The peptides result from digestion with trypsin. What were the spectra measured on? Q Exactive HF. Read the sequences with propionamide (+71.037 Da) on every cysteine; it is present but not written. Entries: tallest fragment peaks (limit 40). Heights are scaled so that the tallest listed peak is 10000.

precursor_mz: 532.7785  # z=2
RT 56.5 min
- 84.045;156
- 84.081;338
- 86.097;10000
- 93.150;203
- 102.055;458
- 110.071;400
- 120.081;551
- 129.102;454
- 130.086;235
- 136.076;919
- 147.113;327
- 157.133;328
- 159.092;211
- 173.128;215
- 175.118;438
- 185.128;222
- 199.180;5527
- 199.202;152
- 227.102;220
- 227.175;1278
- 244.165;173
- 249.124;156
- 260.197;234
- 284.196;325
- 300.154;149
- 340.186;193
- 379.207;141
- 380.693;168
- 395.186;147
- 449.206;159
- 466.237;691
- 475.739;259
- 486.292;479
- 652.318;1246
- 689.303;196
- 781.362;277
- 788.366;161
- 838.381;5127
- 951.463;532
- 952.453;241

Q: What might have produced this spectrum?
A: IIGEWSGFR [99%]

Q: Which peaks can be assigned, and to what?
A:
y1	175.118
y3	379.207
y4	466.237
y5	652.318
y6	781.362
y7	838.381
y8	951.463
b2	227.175
b3	284.196
a2	199.180
int IGE	300.154
immonium E-H2O	84.045
immonium L/I	86.097
immonium E	102.055
immonium F	120.081
immonium W	159.092

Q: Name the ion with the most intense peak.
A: Ion: immonium L/I. m/z: 86.097. Corresponds to the immonium ion of leucine or isoleucine.